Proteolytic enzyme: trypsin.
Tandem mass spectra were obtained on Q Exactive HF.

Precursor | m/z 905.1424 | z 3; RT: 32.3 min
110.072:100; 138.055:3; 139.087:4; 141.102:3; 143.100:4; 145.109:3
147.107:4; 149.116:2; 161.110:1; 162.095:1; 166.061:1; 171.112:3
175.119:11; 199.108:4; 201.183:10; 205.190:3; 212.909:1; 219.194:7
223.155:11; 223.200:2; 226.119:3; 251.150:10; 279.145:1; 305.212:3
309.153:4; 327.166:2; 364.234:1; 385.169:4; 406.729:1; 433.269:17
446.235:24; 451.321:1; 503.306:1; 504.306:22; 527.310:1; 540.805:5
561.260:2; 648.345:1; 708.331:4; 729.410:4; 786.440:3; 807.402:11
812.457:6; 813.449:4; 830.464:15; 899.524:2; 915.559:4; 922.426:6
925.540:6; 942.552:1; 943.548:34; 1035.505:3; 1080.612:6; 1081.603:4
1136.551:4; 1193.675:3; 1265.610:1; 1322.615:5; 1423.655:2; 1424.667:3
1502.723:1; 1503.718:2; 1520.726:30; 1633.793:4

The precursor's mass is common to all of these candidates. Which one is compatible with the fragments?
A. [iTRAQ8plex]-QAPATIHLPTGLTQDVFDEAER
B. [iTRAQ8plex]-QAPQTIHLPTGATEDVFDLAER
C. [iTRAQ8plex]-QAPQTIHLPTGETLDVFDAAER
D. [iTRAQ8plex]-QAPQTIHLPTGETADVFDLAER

Answer: C
Totals of matched b and y ions: 4 for A, 14 for B, 21 for C and 16 for D.

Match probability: 99%
Interpreted peaks: 110.07 -> immonium H | 171.11 -> PT-CO internal | 175.12 -> y1 | 199.11 -> PT internal | 223.16 -> IH-CO internal | 226.12 -> PQ internal | 251.15 -> IH internal | 305.21 -> tag ion | 309.15 -> PQT-H2O internal | 327.17 -> PQT internal | 364.23 -> IHL internal | 385.17 -> PTGE internal | 433.27 -> b1 | 446.24 -> y4 | 504.31 -> b2 | 540.81 -> b7++ | 561.26 -> y5 | 708.33 -> y6 | 729.41 -> b4 | 807.40 -> y7 | 812.46 -> b5-H2O | 813.45 -> b5-NH3 | 830.46 -> b5 | 915.56 -> a6 | 922.43 -> y8 | 925.54 -> b6-H2O | 943.55 -> b6 | 1035.51 -> y9 | 1080.61 -> b7 | 1136.55 -> y10 | 1193.68 -> b8 | 1265.61 -> y11 | 1322.62 -> y12 | 1423.66 -> y13 | 1502.72 -> y14-H2O | 1503.72 -> y14-NH3 | 1520.73 -> y14 | 1633.79 -> y15